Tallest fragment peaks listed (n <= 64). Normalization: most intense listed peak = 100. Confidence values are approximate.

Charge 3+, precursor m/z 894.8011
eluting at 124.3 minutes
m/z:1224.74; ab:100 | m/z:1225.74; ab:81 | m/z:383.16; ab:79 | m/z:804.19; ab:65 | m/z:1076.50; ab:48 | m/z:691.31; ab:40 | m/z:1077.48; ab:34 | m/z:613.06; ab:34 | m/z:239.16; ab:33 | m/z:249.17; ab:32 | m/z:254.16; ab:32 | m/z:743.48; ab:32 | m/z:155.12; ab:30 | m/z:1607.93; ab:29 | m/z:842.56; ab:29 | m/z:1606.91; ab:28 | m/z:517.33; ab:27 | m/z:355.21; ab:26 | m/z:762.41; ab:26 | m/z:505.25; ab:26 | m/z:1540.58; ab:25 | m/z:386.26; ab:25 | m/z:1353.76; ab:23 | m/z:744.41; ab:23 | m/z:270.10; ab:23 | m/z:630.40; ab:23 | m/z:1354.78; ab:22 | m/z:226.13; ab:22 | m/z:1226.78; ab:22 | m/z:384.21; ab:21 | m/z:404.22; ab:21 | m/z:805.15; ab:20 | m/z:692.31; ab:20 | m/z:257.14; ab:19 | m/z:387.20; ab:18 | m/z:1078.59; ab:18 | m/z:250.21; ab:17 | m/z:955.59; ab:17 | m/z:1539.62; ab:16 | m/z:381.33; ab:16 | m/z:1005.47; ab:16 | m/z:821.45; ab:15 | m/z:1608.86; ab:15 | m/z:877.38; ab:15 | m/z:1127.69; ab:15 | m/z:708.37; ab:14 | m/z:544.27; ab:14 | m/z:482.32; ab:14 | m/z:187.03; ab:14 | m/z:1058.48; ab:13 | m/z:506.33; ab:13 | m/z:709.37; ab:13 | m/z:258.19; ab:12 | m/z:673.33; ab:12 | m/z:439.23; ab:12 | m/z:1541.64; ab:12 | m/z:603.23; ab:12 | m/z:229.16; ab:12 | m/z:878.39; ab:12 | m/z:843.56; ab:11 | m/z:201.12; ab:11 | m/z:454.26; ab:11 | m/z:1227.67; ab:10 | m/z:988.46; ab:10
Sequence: [Acetyl]-ITFTGEADQAPGVEPGDIVLLLQEK - fairly confident, 85%
Monoisotopic mass: 2681.3800 Da
Precursor error: +0.6 ppm
Explained intensity: 60%
Residues the ladder does not order: I1-T2, F3-T4, G5-E6, P11-V13, G16-D17, L22-K25
Fragment annotation: a(2)+ 229.16, b(2)-H2O+ 239.16, b(2)+ 257.14, b(3)-H2O+ or y(3)-H2O+ 386.26, y(3)+ or b(3)+ 404.22, b(8)++ 439.23, b(4)+ 505.25, y(4)+ 517.33, b(5)-H2O+ 544.27, y(11)++ 613.06, y(5)+ 630.40, b(6)-H2O+ 673.33, b(6)+ 691.31, b(6)+ isotope 692.31, y(6)+ 743.48, b(7)+ 762.41, y(15)++ 804.19, y(7)+ 842.56, y(7)+ isotope 843.56, b(8)+ 877.38, y(8)+ 955.59, b(9)-NH3+ 988.46, b(9)+ 1005.47, b(10)-H2O+ 1058.48, b(10)+ 1076.50, b(10)+ isotope 1077.48, y(10)+ 1127.69, y(11)+ 1224.74, y(11)+ isotope 1225.74, y(12)+ 1353.76, y(12)+ isotope 1354.78, y(15)+ 1606.91, y(15)+ isotope 1607.93

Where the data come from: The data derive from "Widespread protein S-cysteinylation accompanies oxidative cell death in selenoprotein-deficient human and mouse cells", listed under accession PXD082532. Species in the dataset: Homo sapiens and Mus musculus. Sample conditions: extract: in-gel tryptic digest. The proteins underwent trypsin digestion. Fragmentation: HCD; instrument: Orbitrap Fusion Lumos. MS2 resolution: low (0.5 m/z tolerance).